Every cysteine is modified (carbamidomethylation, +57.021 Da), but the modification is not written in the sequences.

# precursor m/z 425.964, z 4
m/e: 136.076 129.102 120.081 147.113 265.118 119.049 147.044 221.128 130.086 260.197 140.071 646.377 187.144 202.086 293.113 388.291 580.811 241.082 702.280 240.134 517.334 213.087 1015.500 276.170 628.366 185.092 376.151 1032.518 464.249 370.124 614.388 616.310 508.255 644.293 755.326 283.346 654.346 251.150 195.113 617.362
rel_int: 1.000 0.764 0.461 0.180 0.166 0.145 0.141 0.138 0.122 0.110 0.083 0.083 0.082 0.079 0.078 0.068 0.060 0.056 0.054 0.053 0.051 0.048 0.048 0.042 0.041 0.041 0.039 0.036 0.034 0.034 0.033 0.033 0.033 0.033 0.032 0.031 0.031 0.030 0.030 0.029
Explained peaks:
- 120.081: F immonium
- 129.102: y1-18
- 130.086: y1-17
- 136.076: Y immonium
- 147.113: y1
- 260.197: y2
- 265.118: a2
- 276.170: FK internal
- 293.113: b2
- 376.151: b3-18
- 388.291: y3
- 508.255: y8-17(2+)
- 517.334: y4
- 580.811: y9(2+)
- 628.366: y5-18
- 646.377: y5
- 654.346: y10(2+)
- 1015.500: y8-17
- 1032.518: y8
Ranking:
  YETFKQEEEEKLK - 0.99
PTMs: none; Chemical formula: C76H117N17O27; Monoisotopic mass: 1699.8305 Da; Cleavages seen: 9 of 12; Protein's organism: Dicentrarchus labrax; Observed mass: 1699.827 Da; Stretches of unproven order: Y1-E2, Q6-E8

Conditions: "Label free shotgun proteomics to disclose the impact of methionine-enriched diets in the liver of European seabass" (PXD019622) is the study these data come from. The sample derives from Dicentrarchus labrax. Experimental condition: material: liver; time: 85 days of feeding. The proteins underwent trypsin digestion. The instrument was Q Exactive.